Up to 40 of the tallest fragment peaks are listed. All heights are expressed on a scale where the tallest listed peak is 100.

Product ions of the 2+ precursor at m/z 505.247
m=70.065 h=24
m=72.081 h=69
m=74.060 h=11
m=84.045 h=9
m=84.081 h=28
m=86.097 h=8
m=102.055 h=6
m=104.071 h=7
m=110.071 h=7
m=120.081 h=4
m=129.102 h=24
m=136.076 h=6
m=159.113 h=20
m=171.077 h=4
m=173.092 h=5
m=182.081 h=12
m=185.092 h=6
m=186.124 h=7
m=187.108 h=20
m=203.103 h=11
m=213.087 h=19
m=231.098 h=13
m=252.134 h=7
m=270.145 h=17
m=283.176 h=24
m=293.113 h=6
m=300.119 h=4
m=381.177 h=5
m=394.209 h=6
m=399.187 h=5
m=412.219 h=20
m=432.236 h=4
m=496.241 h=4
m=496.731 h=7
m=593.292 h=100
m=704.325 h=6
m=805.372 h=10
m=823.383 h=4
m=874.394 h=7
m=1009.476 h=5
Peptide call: VSTEPGKEY
Chance of being right: 0.99
Elemental formula: C44H68N10O17; Matched intensity: 82%; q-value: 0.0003; From protein: Pleckstrin homology domain-containing family M member 2 (PLEKHM2, Q8IWE5); Location: 924-932; Organism: Homo sapiens; Stretches of unproven order: V1-S2, T3-E4, G6-E8
Fragment assignments:
m=70.065 h=24 imm(P)
m=72.081 h=69 imm(V)
m=74.060 h=11 imm(T)
m=84.045 h=9 imm(E-H2O)
m=84.081 h=28 imm(K-NH3)
m=86.097 h=8 unknown
m=102.055 h=6 imm(E)
m=104.071 h=7 unknown
m=110.071 h=7 unknown
m=120.081 h=4 unknown
m=129.102 h=24 unknown
m=136.076 h=6 imm(Y)
m=159.113 h=20 a(2)
m=171.077 h=4 unknown
m=173.092 h=5 unknown
m=182.081 h=12 y(1)
m=185.092 h=6 unknown
m=186.124 h=7 int GK
m=187.108 h=20 b(2)
m=203.103 h=11 int TE-CO
m=213.087 h=19 int TE-H2O
m=231.098 h=13 int TE
m=252.134 h=7 unknown
m=270.145 h=17 b(3)-H2O
m=283.176 h=24 int PGK
m=293.113 h=6 y(2)-H2O
m=300.119 h=4 unknown
m=381.177 h=5 unknown
m=394.209 h=6 unknown
m=399.187 h=5 b(4)-H2O
m=412.219 h=20 int EPGK
m=432.236 h=4 unknown
m=496.241 h=4 y(4)
m=496.731 h=7 parent-NH3²⁺
m=593.292 h=100 y(5)
m=704.325 h=6 y(6)-H2O
m=805.372 h=10 y(7)-H2O
m=823.383 h=4 y(7)
m=874.394 h=7 unknown
m=1009.476 h=5 unknown

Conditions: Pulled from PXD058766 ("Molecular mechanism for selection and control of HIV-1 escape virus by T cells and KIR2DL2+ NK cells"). Species in the dataset: Homo sapiens and Human immunodeficiency virus 1. Experimental condition: strain: CD4.221-C*12:02; material: B lymphoblastoid cells; treatment: HIV-1 NL4-3 PolV472A infection; genotype: virus Pol V472A mutant; time: 3 days post infection; extract: HLA class I peptides (W6/32 immunoprecipitation); fraction: even fraction pool. Keep in mind that nobody digested this sample with a protease before measuring it. What were the spectra measured on? Q Exactive HF.